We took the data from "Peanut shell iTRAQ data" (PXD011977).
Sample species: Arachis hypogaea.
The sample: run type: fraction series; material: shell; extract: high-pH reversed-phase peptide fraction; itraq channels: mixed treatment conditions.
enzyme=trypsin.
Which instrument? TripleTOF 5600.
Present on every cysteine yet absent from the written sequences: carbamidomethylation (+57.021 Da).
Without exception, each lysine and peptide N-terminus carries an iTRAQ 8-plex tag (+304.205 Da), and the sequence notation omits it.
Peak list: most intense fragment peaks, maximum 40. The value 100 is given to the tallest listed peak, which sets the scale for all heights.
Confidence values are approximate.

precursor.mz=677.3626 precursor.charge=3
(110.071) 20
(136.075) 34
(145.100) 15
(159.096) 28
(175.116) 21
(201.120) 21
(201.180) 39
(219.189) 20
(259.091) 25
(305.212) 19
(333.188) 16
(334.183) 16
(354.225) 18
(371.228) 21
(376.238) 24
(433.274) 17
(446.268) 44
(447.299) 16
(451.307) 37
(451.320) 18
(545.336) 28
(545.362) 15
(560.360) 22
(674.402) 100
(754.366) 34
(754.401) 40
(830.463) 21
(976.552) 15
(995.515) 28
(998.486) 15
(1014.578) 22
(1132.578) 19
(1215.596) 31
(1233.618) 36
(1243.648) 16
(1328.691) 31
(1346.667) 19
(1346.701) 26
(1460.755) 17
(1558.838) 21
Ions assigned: imm Y at 136.08, y1 at 175.12, intact tag at 305.21, b3 at 560.36, b4 at 674.40, y6 at 754.40, b8-H2O at 1014.58
Shortlist: {"AALNLSGTMLGYYPVR": 0.90}
Chemical formula: C85[13C]7H148N23[15N]O25S | Calculated monoisotopic mass: 2029.0973 Da | Mass error: -15.4 ppm | Explained intensity: 25% | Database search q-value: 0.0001 | Measured neutral mass: 2029.066 Da